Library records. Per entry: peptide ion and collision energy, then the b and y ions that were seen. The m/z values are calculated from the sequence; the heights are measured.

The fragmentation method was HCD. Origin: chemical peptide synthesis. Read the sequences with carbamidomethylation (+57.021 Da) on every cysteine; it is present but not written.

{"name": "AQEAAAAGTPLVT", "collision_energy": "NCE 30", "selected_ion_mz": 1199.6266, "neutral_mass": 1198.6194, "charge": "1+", "mzs": [200.103,219.134,329.146,400.183,429.271,471.220,530.318,542.257,613.294,670.315,771.363,981.500], "intensities": [30,15,65,58,100,79,15,95,59,31,60,7], "ann": ["b2","y2","b3","b4","y4","b5","y5","b6","b7","b8","b9","b11"]}

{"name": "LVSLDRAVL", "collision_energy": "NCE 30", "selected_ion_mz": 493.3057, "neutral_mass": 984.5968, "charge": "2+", "mzs": [132.102,213.160,231.170,300.192,427.758,458.309,573.336,686.420,755.441,773.452,854.509,872.520], "intensities": [6,21,1,3,1,3,7,7,6,100,4,8], "ann": ["y1","b2","y2","b3","b8 2+","y4","y5","y6","b7","y7","b8","y8"]}

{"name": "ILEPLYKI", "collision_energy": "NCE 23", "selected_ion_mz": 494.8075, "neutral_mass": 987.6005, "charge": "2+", "mzs": [132.102,227.175,260.197,317.202,356.218,381.723,423.260,536.344,633.397,729.418,762.440,857.513,875.524], "intensities": [14,93,13,4,31,4,10,3,100,9,94,9,39], "ann": ["y1","b2","y2","y5 2+","b3","y6 2+","y3","y4","y5","b6","y6","b7","y7"]}

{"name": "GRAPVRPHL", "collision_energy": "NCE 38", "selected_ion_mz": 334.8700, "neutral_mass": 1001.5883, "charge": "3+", "mzs": [132.102,191.614,214.130,269.161,285.167,319.198,359.722,366.214,367.725,382.220,436.254,481.288,522.315,621.383,637.389,718.436,734.442], "intensities": [29,3,55,18,100,33,4,9,15,5,6,32,6,14,4,6,15], "ann": ["y1","b4 2+","b2","y2","b3","b6 2+","y6 2+","y3","b7 2+","b4","b8 2+","b5","y4","y5","b6","y6","b7"]}